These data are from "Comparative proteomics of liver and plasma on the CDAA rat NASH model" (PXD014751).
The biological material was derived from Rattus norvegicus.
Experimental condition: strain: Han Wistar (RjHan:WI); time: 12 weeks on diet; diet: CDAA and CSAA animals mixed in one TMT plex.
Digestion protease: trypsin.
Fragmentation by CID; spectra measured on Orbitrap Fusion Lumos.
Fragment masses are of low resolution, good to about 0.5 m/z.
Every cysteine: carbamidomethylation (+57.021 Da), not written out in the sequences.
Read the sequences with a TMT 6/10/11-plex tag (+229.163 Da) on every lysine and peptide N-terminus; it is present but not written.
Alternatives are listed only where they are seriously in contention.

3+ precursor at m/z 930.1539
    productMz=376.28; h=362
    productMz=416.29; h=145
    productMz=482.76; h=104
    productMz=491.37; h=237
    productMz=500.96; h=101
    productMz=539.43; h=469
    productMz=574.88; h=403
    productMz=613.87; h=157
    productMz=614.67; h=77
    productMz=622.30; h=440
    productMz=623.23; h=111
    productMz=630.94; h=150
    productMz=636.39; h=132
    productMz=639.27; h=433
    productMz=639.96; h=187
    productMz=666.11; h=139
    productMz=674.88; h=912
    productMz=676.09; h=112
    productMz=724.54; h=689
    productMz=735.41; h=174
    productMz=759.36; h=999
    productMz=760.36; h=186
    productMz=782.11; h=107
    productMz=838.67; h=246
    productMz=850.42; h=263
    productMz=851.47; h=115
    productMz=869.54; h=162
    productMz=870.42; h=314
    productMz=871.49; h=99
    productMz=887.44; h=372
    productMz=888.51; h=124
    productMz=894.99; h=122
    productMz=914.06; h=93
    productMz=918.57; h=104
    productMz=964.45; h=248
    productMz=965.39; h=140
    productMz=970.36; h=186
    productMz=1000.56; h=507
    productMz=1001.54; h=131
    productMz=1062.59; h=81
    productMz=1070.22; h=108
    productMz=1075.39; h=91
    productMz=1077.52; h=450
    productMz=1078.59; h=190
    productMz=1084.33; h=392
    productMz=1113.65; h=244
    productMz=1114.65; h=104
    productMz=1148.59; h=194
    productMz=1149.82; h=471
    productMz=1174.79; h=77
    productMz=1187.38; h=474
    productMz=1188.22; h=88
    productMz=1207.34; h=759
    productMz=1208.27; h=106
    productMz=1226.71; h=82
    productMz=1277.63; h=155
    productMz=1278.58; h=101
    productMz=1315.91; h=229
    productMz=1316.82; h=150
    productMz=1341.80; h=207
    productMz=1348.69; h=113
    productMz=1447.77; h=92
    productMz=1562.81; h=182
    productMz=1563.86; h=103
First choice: ADGYVDNLAEAVDLLLQHMDK
Match confidence: high, 99%
Mods: only the fixed ones | Calculated mass: 2787.4519 Da | Precursor mass error: -4.3 ppm | Explained intensity: 88% | Cleavages seen: 18 of 20 | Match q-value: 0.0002 | Measured neutral mass: 2787.440 Da | Order taken from the database: A1-D2, G3-Y4
Fragment annotation:
mz,ion
759.36,y4
674.88,b11++
1207.34,b20++
724.54,b12++
1000.56,y6
1187.38,y19++
1149.82,b19++
539.43,b8++
1077.52,b8
622.30,y3
639.27,b10++
574.88,b9++
1084.33,b18++
887.44,y5
376.28,y1
870.42,y5-NH3
850.42,b6
964.45,b7
838.67,b14++
1113.65,y7
491.37,y2
1341.80,y9
1148.59,b9
1078.59,b8 M+1
760.36,y4 M+1
970.36,y15++
1562.81,b13
735.41,b5
869.54,y5-H2O
613.87,y8++
1277.63,b10
416.29,b2
965.39,b7 M+1
636.39,b4
1001.54,y6 M+1
888.51,y5 M+1
894.99,b15++
851.47,b6 M+1
1348.69,b11
623.23,y3 M+1
782.11,b13++
482.76,b7++
1114.65,y7 M+1
1563.86,b13 M+1
1278.58,b10 M+1
500.96,y6++
871.49,y5-NH3 M+1
1447.77,b12
1226.71,y8